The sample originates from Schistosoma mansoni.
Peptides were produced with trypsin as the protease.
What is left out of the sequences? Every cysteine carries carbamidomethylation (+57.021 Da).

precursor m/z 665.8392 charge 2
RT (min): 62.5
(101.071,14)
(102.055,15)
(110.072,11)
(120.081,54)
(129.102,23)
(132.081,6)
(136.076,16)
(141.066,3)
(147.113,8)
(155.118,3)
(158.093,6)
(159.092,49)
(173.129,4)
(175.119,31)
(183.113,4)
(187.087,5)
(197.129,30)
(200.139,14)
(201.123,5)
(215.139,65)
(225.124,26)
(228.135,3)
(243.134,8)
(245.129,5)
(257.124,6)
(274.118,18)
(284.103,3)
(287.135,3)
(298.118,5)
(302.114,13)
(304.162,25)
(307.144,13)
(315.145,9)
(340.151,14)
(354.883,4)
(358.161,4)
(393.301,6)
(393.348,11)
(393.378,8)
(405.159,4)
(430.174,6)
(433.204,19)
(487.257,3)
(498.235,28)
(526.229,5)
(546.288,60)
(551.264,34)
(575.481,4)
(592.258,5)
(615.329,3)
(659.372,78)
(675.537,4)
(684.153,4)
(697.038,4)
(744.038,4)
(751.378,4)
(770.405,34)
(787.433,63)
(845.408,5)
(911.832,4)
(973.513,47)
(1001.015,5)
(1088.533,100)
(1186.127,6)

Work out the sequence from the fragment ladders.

Precursor m/z 665.8392 at 2+ works out to 1329.664 Da neutral mass.

y fragments, read from the C-terminus, starting with one water and one proton (19.018):
y1 175.119: +156.101 = R
y2 304.162: +129.043 = E
y3 433.204: +129.042 = E
y4 546.288: +113.084 = L/I
y5 659.372: +113.084 = L/I
y6 787.433: +128.061 = Q
y7 973.513: +186.080 = W
y8 1088.533: +115.020 = D
What remains between the final y ion and the whole peptide (MH+)? 242.14 = a gap that could be E + L/I, or K + N

The b series is read from the N-terminus and starts from a proton (1.007):
b2 243.134: +242.127 = a gap that could be E + L/I, or K + N
b3 358.161: +115.027 = D

The steps fix <gap 242.127>DWQLLEER, where a mass stands for residues that they leave open. Any L could be I.

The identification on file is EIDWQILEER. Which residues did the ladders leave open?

The gap of 242.127 is EI, calculated 242.127.
Whole peptide: calculated 1329.656 Da, measured 1329.664.

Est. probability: 99%
Fragment assignments: 1088.533 -> y8, 659.372 -> y5, 215.139 -> a2, 787.433 -> y6, 546.288 -> y4, 159.092 -> W immonium, 973.513 -> y7, 770.405 -> y6-NH3, 175.119 -> y1, 225.124 -> b2-H2O, 304.162 -> y2, 433.204 -> y3, 274.118 -> int DW-CO, 102.055 -> a1, 340.151 -> b3-H2O, 101.071 -> Q immonium, 302.114 -> int DW, 315.145 -> int WQ, 243.134 -> b2, 430.174 -> int DWQ, 158.093 -> y1-NH3, 526.229 -> b4-H2O, 358.161 -> b3, 287.135 -> y2-NH3, 487.257 -> y7^2